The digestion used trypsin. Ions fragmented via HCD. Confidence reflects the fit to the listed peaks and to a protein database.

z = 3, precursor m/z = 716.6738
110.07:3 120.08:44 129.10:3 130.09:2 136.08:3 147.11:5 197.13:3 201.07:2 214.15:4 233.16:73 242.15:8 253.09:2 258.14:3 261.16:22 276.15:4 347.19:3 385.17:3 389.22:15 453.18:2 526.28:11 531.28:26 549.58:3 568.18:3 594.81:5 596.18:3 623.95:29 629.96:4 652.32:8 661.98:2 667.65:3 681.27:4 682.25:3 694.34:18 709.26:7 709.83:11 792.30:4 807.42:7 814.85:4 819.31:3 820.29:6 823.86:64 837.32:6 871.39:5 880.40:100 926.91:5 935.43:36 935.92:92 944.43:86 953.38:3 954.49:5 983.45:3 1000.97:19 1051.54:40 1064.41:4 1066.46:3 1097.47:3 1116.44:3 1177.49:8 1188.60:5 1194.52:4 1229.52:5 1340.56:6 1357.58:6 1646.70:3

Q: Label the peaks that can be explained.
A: 147.11: y1, 276.15: y2, 347.19: y3, 531.28: y5, 694.34: y6, 807.42: y7, 954.49: y8, 1051.54: y9, 526.28: y9 2+, 1188.60: y10, 594.81: y10 2+, 652.32: y11 2+, 709.83: y12 2+, 1646.70: y13, 823.86: y13 2+, 880.40: y14 2+, 944.43: y15 2+, 629.96: y15 3+, 1000.97: y16 2+, 667.65: y16 3+, 261.16: b2, 389.22: b3, 1097.47: b8, 1194.52: b9, 129.10: y1-H2O, 130.09: y1-NH3, 258.14: y2-H2O, 814.85: y13-H2O 2+, 871.39: y14-H2O 2+, 935.43: y15-H2O 2+, 935.92: y15-NH3 2+, 1177.49: b9-NH3, 233.16: a2, 214.15: int. LQ-CO, 242.15: int. LQ, 253.09: int. DH, 385.17: int. PSAE, 596.18: int. C(+125.05)DDH, 110.07: immonium H, 120.08: immonium F, 136.08: immonium Y

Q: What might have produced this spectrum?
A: FLQLC(+125.05)DDHPFIYPSAEK
Reliability: high